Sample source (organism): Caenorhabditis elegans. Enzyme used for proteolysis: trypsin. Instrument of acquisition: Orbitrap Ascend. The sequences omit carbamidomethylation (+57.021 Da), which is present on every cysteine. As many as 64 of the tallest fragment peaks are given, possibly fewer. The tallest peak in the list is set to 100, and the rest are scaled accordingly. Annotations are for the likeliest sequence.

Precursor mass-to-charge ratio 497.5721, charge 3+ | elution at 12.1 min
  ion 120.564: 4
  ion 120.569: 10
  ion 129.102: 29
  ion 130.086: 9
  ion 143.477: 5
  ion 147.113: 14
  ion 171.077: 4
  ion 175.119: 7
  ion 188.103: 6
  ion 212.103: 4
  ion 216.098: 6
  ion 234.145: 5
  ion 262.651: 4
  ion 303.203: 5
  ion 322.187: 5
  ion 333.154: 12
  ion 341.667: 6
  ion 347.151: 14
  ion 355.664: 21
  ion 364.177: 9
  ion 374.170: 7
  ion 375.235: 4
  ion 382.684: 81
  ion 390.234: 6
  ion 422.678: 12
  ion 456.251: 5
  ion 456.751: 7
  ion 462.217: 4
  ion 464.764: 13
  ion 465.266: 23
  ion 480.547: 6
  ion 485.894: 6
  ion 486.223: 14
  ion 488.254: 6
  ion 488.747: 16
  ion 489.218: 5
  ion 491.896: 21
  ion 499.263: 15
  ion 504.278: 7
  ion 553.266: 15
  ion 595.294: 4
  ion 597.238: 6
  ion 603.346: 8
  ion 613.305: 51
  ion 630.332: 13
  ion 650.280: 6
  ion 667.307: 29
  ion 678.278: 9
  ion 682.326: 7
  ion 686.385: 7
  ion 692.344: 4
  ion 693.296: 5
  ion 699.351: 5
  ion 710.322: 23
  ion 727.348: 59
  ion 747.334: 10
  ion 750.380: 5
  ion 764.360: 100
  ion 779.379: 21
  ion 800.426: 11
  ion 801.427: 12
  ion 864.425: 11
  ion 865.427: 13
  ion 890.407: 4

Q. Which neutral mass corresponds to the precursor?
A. Using (m/z − 1.00728) × 3, the mass is 1489.694 Da.

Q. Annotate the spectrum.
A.
129.102	y1-H2O+
130.086	y1-NH3+
147.113	y1+
212.103	internal NP
303.203	y3+
355.664	b6-NH3++
364.177	b6++
374.170	y7-NH3++
382.684	y7++
390.234	y4+
491.896	precursor-NH3+++
499.263	b4+
553.266	y5+
595.294	b5-H2O+
613.305	b5+
650.280	y6-NH3+
667.307	y6+
699.351	a6+
710.322	b6-NH3+
727.348	b6+
747.334	y7-NH3+
764.360	y7+

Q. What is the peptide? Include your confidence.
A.
1. IRNDNNPNM[Dioxidation]SGVK (prob. 0.90)

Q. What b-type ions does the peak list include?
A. b4, b5 and b6.

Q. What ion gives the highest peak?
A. m/z 764.360 is labelled y7+, which refers to the last 7 residues (PNMSGVK), charge 1+.

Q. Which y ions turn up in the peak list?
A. y1, y3, y4, y5, y6 and y7.